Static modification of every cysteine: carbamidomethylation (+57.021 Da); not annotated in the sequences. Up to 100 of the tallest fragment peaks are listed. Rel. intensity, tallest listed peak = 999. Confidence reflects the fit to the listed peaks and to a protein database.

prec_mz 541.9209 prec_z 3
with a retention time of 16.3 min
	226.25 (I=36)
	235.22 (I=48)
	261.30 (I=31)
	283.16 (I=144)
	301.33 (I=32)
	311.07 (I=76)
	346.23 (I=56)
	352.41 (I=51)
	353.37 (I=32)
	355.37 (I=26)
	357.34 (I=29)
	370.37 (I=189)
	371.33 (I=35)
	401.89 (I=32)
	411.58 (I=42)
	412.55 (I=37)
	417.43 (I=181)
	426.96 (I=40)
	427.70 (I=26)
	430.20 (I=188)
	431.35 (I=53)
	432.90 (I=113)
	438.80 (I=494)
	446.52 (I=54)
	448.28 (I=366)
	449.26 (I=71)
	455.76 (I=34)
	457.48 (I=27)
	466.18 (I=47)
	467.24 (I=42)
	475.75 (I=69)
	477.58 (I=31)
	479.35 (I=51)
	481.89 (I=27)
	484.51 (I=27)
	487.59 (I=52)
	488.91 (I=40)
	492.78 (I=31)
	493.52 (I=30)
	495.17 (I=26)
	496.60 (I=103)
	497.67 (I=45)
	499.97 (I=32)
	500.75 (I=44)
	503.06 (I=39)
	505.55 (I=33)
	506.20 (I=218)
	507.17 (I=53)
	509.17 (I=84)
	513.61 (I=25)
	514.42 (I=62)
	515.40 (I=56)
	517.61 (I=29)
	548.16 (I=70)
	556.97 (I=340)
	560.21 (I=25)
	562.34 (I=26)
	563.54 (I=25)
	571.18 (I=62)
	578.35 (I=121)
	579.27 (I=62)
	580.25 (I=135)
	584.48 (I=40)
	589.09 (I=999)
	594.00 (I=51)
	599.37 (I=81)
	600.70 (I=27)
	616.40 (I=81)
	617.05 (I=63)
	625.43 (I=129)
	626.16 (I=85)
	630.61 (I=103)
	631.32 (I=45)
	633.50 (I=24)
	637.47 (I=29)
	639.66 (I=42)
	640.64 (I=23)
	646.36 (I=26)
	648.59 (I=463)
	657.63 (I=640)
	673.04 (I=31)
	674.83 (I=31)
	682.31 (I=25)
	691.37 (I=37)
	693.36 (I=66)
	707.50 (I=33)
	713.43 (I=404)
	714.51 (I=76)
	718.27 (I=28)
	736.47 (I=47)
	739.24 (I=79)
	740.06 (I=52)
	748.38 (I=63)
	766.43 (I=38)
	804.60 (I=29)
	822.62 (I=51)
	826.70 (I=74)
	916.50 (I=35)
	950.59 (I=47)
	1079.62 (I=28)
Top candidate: FYHPEKEDGM[+15.9949]LNK (99%)
Molecular formula: C72H106N18O23S; Calculated monoisotopic mass: 1622.7399 Da; Precursor error: +0.6 ppm; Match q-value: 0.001
Labelled peaks: 589.09 -> y10^2; 657.63 -> y11^2; 438.80 -> y11^3; 448.28 -> b3; 430.20 -> b3-H2O; 283.16 -> a2; 580.25 -> y10-H2O^2 or y10-NH3^2; 578.35 -> y5; 626.16 -> b10^2; 449.26 -> b3+i; 693.36 -> y6; 579.27 -> y5+i; 431.35 -> b3-H2O+i; 950.59 -> y8; 1079.62 -> y9

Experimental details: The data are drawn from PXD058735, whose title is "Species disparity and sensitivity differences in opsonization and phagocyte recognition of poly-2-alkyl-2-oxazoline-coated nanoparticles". Digested with trypsin. Mass spectrometer: LTQ Orbitrap. Fragmentation method: CID. Fragments were measured at unit resolution, so match them within 0.5 m/z.